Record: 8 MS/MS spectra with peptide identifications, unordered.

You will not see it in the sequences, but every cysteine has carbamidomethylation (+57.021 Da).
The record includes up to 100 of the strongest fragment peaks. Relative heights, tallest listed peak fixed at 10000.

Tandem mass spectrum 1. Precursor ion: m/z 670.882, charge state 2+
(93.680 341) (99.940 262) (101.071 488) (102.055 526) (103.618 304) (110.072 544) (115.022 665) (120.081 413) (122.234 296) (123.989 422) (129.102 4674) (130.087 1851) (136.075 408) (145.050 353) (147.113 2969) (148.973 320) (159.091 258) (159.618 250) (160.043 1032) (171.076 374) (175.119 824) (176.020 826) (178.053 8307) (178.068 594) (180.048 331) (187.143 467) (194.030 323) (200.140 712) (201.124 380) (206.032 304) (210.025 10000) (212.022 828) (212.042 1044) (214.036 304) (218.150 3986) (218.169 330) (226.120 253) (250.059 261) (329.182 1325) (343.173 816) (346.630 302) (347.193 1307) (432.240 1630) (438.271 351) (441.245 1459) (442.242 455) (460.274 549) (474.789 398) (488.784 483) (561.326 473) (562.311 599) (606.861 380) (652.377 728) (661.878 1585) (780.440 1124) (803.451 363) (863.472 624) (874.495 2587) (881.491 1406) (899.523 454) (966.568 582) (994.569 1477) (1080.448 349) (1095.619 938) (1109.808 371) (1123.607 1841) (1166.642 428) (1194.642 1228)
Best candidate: EGRVPLQTIEAK [0.98]
Share of listed intensity explained: 50%
Backbone bonds with an ion: 8 of 11
Observed mass: 1339.749 Da
Fragment ions:
- imm. Q, 101.071
- a1+, 102.055
- y1-H2O+, 129.102
- y1-NH3+, 130.087
- y1+, 147.113
- y2-H2O+, 200.140
- y2-NH3+, 201.124
- y2+, 218.150
- y3-H2O+, 329.182
- b3+, 343.173
- y3+, 347.193
- b8-H2O++, 432.240
- internal VPLQ, 438.271
- b8++, 441.245
- b4+, 442.242
- y4+, 460.274
- b9-H2O++, 488.784
- y5+, 561.326
- b10++, 562.311
- b6+, 652.377
- parent-H2O++, 661.878
- b7+, 780.440
- b8-H2O+, 863.472
- b8+, 881.491
- y8+, 899.523
- a9+, 966.568
- b9+, 994.569
- a10+, 1095.619
- b10+, 1123.607
- b11+, 1194.642

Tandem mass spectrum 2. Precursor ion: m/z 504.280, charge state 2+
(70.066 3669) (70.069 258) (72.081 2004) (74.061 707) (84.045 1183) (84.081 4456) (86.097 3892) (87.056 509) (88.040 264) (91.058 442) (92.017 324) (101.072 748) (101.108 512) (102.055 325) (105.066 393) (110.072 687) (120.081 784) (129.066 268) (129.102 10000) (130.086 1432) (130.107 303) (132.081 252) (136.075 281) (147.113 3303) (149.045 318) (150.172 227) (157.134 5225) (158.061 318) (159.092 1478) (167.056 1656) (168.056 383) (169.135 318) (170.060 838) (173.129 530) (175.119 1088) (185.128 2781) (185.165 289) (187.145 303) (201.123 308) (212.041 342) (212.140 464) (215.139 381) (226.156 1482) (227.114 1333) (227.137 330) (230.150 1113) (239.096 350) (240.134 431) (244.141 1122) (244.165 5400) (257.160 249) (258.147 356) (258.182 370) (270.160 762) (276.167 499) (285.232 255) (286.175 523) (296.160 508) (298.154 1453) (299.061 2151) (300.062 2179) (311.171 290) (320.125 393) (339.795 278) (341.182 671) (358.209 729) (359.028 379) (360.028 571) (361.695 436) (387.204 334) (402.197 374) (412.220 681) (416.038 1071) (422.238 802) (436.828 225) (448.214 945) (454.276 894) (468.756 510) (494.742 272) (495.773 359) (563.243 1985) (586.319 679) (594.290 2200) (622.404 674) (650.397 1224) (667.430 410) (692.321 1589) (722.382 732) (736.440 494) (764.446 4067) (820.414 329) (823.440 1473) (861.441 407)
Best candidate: ALTKGDFQK [0.99]
Share of listed intensity explained: 45%
Backbone bonds with an ion: 6 of 8
Observed mass: 1006.545 Da
Fragment ions:
- imm. T, 74.061
- imm. Q-NH3, 84.045
- imm. K-NH3, 84.081
- imm. L/I, 86.097
- imm. D, 88.040
- imm. Q, 101.072
- imm. K, 101.108
- imm. F, 120.081
- y1-H2O+, 129.102
- y1-NH3+, 130.086
- y1-H2O+ 13C, 130.107
- y1+, 147.113
- a2+, 157.134
- b2+, 185.128
- y2-H2O+, 257.160
- y2-NH3+, 258.147
- a3+, 258.182
- b3+, 286.175
- internal GDF, 320.125
- y6++, 361.695
- internal TKGD, 402.197
- y7++, 412.220
- y3+, 422.238
- y8++, 468.756
- parent-NH3++, 495.773
- b6+, 586.319
- y5+, 594.290
- y6+, 722.382
- y7+, 823.440
- b8+, 861.441

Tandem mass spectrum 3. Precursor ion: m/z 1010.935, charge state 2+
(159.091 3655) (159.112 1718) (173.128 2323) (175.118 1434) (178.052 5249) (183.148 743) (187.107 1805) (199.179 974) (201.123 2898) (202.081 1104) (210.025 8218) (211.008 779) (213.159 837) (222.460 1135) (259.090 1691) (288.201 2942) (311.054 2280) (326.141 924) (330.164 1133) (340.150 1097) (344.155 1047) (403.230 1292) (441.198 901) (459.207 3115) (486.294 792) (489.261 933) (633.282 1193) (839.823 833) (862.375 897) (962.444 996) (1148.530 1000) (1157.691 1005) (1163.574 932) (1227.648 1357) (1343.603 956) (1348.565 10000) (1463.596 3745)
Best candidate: SLEEVDPCEDLTDDDIR [0.99]
Share of listed intensity explained: 46%
Backbone bonds with an ion: 10 of 16
Observed mass: 2019.855 Da
Fragment ions:
- a2+, 173.128
- y1+, 175.118
- b2+, 201.123
- internal EE, 259.090
- y2+, 288.201
- b3+, 330.164
- y3+, 403.230
- b4-H2O+, 441.198
- b4+, 459.207
- y5+, 633.282
- y8+, 962.444
- y11+, 1348.565
- y12+, 1463.596

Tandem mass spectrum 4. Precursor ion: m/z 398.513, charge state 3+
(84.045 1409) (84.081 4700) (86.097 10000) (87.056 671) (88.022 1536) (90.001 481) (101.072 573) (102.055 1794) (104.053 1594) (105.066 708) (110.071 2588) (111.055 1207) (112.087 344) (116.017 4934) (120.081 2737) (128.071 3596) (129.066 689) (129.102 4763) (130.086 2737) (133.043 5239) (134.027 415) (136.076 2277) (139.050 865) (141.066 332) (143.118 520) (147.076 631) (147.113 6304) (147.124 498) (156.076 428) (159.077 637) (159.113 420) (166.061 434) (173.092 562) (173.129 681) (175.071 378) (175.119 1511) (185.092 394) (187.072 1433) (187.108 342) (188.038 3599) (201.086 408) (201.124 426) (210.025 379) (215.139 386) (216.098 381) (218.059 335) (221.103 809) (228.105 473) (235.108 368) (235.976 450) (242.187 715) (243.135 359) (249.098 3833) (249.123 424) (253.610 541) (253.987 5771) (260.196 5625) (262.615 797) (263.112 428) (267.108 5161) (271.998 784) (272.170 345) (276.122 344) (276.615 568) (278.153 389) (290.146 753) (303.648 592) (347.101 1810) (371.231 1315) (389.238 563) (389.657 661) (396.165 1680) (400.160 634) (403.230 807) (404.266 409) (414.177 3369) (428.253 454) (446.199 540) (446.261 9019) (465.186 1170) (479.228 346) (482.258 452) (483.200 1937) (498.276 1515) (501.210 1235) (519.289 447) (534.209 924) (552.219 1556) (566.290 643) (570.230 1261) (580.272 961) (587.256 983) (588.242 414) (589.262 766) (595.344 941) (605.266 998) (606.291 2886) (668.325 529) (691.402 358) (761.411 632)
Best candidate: EHFSSCGEIK [0.99]
Share of listed intensity explained: 60%
Backbone bonds with an ion: 8 of 9
Observed mass: 1192.517 Da
Fragment ions:
- imm. E-H2O, 84.045
- imm. K-NH3, 84.081
- imm. L/I, 86.097
- a1+, 102.055
- imm. H, 110.071
- imm. F, 120.081
- y1-H2O+, 129.102
- y1-NH3+, 130.086
- imm. C(cam), 133.043
- internal SS-CO, 147.076
- y1+, 147.113
- internal GE-CO, 159.077
- internal SS, 175.071
- internal GE, 187.072
- internal EI-CO, 215.139
- internal CG, 218.059
- internal FS, 235.108
- y2-H2O+, 242.187
- internal EI, 243.135
- b2-H2O+, 249.098
- y2+, 260.196
- b2+, 267.108
- y5++, 303.648
- internal CGE, 347.101
- y3-H2O+, 371.231
- y3+, 389.238
- b3-H2O+, 396.165
- b3+, 414.177
- y4-H2O+, 428.253
- y4+, 446.261
- b4-H2O+, 483.200
- b4+, 501.210
- b5-H2O+, 570.230
- b5+, 588.242
- y5-NH3+, 589.262
- y5+, 606.291

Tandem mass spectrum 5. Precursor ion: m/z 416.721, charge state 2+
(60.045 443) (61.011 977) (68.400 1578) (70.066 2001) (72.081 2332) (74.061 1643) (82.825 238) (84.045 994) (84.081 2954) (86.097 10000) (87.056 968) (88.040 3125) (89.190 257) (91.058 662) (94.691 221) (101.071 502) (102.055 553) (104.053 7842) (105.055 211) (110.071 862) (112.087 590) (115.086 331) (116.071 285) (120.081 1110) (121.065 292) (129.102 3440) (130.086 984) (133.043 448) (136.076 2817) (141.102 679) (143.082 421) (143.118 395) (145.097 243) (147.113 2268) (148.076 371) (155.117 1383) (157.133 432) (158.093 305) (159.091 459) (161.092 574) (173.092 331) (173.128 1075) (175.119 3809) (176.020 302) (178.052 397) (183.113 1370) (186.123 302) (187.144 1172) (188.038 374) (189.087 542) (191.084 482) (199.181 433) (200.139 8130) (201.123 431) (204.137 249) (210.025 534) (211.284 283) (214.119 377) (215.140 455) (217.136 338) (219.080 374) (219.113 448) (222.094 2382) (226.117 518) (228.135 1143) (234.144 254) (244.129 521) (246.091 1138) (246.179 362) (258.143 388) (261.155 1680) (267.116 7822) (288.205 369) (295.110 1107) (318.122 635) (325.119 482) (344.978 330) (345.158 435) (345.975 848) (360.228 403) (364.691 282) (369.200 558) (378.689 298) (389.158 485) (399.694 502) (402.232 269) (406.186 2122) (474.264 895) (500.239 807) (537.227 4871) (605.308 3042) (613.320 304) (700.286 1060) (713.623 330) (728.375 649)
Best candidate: NIMNVNK [0.98]
Share of listed intensity explained: 41%
Backbone bonds with an ion: 5 of 6
Observed mass: 831.427 Da
Fragment ions:
- imm. V, 72.081
- imm. K-NH3, 84.081
- imm. L/I, 86.097
- a1+, 87.056
- imm. M, 104.053
- imm. M 13C, 105.055
- y1-H2O+, 129.102
- y1-NH3+, 130.086
- y1+, 147.113
- a2+, 200.139
- b2+, 228.135
- y2-NH3+, 244.129
- y2+, 261.155
- internal MNV, 345.158
- y3+, 360.228
- y4+, 474.264
- y5+, 605.308

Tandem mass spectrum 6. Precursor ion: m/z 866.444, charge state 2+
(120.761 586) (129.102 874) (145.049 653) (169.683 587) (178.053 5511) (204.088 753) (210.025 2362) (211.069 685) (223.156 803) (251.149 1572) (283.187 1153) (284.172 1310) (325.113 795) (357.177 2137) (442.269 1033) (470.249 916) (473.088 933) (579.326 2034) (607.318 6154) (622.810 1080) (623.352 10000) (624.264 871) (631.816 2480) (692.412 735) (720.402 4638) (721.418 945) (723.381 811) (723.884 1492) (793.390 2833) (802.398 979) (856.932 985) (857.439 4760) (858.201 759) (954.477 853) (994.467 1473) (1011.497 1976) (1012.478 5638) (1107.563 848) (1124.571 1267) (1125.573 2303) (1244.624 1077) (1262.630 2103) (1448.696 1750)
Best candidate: IGDALHIGGGNKEGEHK [0.90]
Share of listed intensity explained: 58%
Backbone bonds with an ion: 7 of 16
Observed mass: 1730.873 Da
Fragment ions:
- y1-H2O+, 129.102
- internal LH-CO, 223.156
- internal LH, 251.149
- y2+, 284.172
- b4+, 357.177
- a6+, 579.326
- b6+, 607.318
- y12-H2O++, 622.810
- b13++, 631.816
- a7+, 692.412
- b7+, 720.402
- y14++, 723.884
- b16++, 793.390
- parent-H2O++, 857.439
- y10-H2O+, 994.467
- y10+, 1012.478
- y11-H2O+, 1107.563
- y11+, 1125.573
- b13-H2O+, 1244.624
- b13+, 1262.630
- b15+, 1448.696

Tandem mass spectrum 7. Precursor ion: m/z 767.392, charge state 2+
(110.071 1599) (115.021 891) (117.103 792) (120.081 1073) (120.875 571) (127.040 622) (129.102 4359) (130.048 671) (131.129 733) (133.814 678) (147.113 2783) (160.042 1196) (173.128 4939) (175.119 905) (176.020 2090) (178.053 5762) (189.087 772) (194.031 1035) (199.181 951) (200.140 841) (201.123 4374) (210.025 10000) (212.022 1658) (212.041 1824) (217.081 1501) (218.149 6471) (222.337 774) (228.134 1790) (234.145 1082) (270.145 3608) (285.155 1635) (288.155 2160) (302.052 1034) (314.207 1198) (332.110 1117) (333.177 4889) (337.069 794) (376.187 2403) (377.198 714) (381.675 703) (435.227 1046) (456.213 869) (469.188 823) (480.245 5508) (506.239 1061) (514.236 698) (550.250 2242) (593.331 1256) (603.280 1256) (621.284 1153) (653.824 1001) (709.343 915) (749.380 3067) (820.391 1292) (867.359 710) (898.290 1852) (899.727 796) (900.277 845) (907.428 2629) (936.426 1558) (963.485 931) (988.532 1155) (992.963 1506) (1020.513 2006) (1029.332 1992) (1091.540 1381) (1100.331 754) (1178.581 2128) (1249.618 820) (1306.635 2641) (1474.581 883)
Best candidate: VQGASALSAKDEMAR [0.99]
Share of listed intensity explained: 17%
Backbone bonds with an ion: 10 of 14
Observed mass: 1532.769 Da
Fragment ions:
- y1+, 175.119
- a2+, 200.140
- b2+, 228.134
- b3+, 285.155
- y3+, 377.198
- y4+, 506.239
- y13++, 653.824
- y14-NH3++, 709.343
- y7+, 820.391
- y8+, 907.428
- y9+, 1020.513
- y10+, 1091.540
- y11+, 1178.581
- y12+, 1249.618
- y13+, 1306.635

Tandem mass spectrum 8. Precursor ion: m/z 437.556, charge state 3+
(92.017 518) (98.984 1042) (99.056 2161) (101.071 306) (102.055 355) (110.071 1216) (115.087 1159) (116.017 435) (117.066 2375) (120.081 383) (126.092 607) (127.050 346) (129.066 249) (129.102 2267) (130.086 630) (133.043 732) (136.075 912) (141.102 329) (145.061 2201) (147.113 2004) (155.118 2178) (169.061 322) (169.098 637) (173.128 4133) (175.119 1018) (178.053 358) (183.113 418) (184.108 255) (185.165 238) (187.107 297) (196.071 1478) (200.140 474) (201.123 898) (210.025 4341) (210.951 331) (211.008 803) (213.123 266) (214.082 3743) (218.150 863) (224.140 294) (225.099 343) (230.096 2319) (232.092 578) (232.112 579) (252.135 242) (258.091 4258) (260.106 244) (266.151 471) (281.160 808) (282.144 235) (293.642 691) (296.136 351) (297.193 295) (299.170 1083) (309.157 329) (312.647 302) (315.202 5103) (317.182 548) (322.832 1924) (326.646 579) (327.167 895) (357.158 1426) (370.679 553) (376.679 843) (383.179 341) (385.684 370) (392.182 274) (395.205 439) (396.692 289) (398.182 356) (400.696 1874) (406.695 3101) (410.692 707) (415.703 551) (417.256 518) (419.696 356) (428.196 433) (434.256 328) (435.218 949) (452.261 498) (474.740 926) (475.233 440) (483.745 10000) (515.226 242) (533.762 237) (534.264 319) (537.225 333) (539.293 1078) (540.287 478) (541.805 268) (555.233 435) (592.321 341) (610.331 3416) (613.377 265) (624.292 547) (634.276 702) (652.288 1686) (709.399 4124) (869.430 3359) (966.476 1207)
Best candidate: GSSLPCVASHPAK [0.99]
Share of listed intensity explained: 59%
Backbone bonds with an ion: 11 of 12
Observed mass: 1309.646 Da
Fragment ions:
- imm. H, 110.071
- a2+, 117.066
- b2-H2O+, 127.050
- y1-H2O+, 129.102
- y1-NH3+, 130.086
- imm. C(cam), 133.043
- internal PA-CO, 141.102
- b2+, 145.061
- y1+, 147.113
- internal PA, 169.098
- y2-H2O+, 200.140
- y2-NH3+, 201.123
- b3-H2O+, 214.082
- y2+, 218.150
- internal SH, 225.099
- internal PC-CO, 230.096
- b3+, 232.092
- internal CV-CO, 232.112
- internal PC, 258.091
- internal CV, 260.106
- internal ASH, 296.136
- y3-H2O+, 297.193
- y3+, 315.202
- b4-H2O+, 327.167
- internal PCV, 357.158
- internal VASH, 395.205
- internal PCVA, 428.196
- y8++, 435.218
- y4+, 452.261
- y9-H2O++, 474.740
- y9-NH3++, 475.233
- y9++, 483.745
- internal PCVAS, 515.226
- y5+, 539.293
- y10++, 540.287
- y6-H2O+, 592.321
- y6+, 610.331
- internal PCVASH, 652.288
- y7+, 709.399
- y8+, 869.430
- y9+, 966.476

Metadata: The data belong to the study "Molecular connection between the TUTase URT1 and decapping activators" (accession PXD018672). Material from Arabidopsis thaliana was analysed. Protease for the digest: trypsin.